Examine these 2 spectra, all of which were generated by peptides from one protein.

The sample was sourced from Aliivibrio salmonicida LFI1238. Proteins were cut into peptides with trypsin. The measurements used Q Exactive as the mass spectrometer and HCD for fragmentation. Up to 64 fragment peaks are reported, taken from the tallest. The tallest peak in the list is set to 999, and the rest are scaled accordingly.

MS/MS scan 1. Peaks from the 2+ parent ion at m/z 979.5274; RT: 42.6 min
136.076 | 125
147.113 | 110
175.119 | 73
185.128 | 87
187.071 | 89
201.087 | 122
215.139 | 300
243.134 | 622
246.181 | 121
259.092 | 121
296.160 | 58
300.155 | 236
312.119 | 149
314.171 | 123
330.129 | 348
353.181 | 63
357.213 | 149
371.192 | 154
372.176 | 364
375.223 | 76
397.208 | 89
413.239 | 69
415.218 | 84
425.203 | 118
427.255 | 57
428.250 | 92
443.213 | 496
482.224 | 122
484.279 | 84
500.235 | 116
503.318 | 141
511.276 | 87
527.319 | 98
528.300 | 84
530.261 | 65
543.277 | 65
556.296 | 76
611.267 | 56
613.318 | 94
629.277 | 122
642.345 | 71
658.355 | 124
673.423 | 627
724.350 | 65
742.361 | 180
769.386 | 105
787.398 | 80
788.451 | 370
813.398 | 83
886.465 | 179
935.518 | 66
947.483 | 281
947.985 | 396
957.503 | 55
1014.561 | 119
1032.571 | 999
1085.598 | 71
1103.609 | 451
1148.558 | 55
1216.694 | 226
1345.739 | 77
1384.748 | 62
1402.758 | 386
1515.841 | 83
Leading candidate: IEEALGELAPFN[Deamidated]GLKEVK - 99%
Fragment ions: 147.113 -> y1, 185.128 -> internal AL, 187.071 -> internal GE, 201.087 -> internal EA, 215.139 -> a2, 243.134 -> b2, 246.181 -> y2, 259.092 -> internal EE, 296.160 -> internal EAL-H2O, 300.155 -> internal LGE, 312.119 -> internal EEA-H2O, 314.171 -> internal EAL, 330.129 -> internal EEA, 357.213 -> y3-H2O, 371.192 -> internal EALG, 372.176 -> b3, 375.223 -> y3, 413.239 -> internal LGEL, 415.218 -> a4, 425.203 -> b4-H2O, 428.250 -> internal GLKE, 443.213 -> b4, 503.318 -> y4, 528.300 -> a5, 530.261 -> internal PFN[Deamidated]GL, 556.296 -> b5, 613.318 -> b6, 658.355 -> internal PFN[Deamidated]GLK, 673.423 -> y6, 724.350 -> b7-H2O, 742.361 -> b7, 788.451 -> y7, 935.518 -> y8, 1014.561 -> y9-H2O, 1032.571 -> y9, 1085.598 -> y10-H2O, 1103.609 -> y10, 1216.694 -> y11, 1345.739 -> y12, 1384.748 -> y13-H2O, 1402.758 -> y13, 1515.841 -> y14

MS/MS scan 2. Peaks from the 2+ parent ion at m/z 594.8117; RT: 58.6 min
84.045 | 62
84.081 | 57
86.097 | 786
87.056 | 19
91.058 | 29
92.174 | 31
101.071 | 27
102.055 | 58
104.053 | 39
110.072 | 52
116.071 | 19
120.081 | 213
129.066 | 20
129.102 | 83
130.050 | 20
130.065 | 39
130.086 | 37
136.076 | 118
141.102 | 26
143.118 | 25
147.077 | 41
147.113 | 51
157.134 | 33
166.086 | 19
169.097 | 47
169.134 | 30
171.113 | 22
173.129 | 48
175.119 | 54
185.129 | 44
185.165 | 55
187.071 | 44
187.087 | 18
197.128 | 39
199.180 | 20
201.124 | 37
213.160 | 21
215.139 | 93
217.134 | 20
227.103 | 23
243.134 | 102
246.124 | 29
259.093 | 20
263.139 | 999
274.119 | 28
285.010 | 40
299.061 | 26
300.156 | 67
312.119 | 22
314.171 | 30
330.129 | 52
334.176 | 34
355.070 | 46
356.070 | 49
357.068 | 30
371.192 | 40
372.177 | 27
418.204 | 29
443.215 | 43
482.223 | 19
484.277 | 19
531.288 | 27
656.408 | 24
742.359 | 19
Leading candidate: IEEALGELAPF - 99%
Fragment ions: 84.045 -> imm E-H2O, 86.097 -> imm L/I, 102.055 -> imm E, 120.081 -> imm F, 141.102 -> internal AP-CO, 143.118 -> internal LG-CO, 157.134 -> internal AL-CO, 166.086 -> y1, 169.097 -> internal AP, 171.113 -> internal LG, 185.129 -> internal AL, 187.071 -> internal GE, 215.139 -> a2, 243.134 -> b2, 259.093 -> internal EE, 263.139 -> y2, 300.156 -> internal LGE, 312.119 -> internal EEA-H2O, 314.171 -> internal EAL, 330.129 -> internal EEA, 334.176 -> y3, 371.192 -> internal EALG, 372.177 -> b3, 443.215 -> b4, 742.359 -> b7

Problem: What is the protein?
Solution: Enolase (eno, B6EKL8).

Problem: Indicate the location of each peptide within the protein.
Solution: IEEALGELAPF (413-423), IEEALGELAPFNGLKEVK (413-430).

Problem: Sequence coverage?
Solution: A total of 18 of 432 residues (4%).